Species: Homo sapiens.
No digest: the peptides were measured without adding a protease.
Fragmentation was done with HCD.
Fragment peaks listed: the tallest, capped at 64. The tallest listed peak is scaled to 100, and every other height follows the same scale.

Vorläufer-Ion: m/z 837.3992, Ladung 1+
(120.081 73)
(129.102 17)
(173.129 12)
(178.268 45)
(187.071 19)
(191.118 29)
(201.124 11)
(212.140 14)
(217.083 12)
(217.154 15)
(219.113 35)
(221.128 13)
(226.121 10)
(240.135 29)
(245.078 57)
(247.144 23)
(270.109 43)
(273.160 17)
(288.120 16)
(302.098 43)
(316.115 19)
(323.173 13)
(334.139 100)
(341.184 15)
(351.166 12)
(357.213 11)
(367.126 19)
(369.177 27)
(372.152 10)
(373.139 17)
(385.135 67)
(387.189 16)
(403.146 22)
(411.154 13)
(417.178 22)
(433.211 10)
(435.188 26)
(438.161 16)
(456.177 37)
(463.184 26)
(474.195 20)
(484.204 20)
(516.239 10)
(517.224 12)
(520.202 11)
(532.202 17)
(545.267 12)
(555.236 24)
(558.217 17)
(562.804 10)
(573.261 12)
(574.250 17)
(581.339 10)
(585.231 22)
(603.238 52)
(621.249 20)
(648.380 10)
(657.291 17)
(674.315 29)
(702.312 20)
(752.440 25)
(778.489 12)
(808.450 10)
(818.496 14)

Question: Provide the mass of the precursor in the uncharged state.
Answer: Applying (m/z − 1.00728) × 1 yields 836.392 Da.

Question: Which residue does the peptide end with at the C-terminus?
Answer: V = valine.

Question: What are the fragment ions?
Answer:
| m/z | ion |
|---|---|
| 217.154 | y2 +VV |
| 219.113 | b2 +FA |
| 334.139 | b3 +D |
| 463.184 | b4 +E |
| 520.202 | b5 +G |
| 621.249 | b6 +T |
| 357.213 | y4-18 |
| 603.238 | b6-18 |
| 702.312 | b7-18 |
| 191.118 | a2 |
| 435.188 | a4 |
| 270.109 | int(EGT-18) |
| 288.120 | int(EGT) |
| 302.098 | int(DEG) |
| 316.115 | int(ADE) |
| 387.189 | int(EGTV) |
| 403.146 | int(DEGT) |
| 120.081 | imm(F) |

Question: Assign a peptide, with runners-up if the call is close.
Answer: FADEGTVV
Match confidence: secure, 98%

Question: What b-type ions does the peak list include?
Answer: b2, b3, b4, b5 and b6.

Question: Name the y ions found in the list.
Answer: y2.